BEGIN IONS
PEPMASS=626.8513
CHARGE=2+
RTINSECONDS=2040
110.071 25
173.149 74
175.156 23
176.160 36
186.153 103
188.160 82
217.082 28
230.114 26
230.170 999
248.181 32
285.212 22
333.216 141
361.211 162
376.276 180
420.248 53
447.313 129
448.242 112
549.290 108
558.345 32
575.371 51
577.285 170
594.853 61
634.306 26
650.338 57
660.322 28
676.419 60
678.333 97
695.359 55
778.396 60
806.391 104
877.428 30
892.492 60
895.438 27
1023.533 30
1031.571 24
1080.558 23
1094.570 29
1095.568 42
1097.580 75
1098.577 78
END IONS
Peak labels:
230.170  tag ion
376.276  y1
577.285  b3
361.211  b1
333.216  a1
447.313  y2
448.242  b2
549.290  a3
806.391  b5
678.333  b4
676.419  y4
892.492  y6
778.396  a5
650.338  a4
420.248  a2
575.371  y3
558.345  y3-NH3
877.428  b6
217.082  int. SE
660.322  b4-H2O
230.114  int. TQ
Interpretation: [TMT6plex]-MSETQAK[TMT6plex]
Match probability: 99%
Runners-up: n/a
Modified residues: a TMT 6/10/11-plex tag on the N-terminus and a TMT 6/10/11-plex tag on K7 | Calculated monoisotopic mass: 1251.6899 Da | Intensity explained: 76% | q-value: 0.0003 | Taxon: Mus musculus

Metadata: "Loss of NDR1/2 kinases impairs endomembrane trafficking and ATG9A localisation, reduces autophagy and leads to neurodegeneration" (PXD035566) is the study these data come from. The biological source of the sample is Mus musculus. Hippocampus lysis, trypsin digestion, TMT 10-plex labelling, pooling, C18 cleanup, sequential TiO2/Fe-NTA phosphoenrichment (flow-through for total proteome), high-pH reversed-phase fractionation; DDA on Orbitrap Eclipse with HCD MS2 or SPS MS3. Sample conditions: strain: C57BL/6J background; material: hippocampus; time: postnatal day 20; extract: total proteome (phospho-enrichment flow-through), high-pH reversed-phase fraction; tmt mix: 5 control and 5 Ndr1/2 double knockout hippocampi; fraction: high-pH fraction 4. Protein cleavage by trypsin. Acquired on Orbitrap Eclipse with HCD.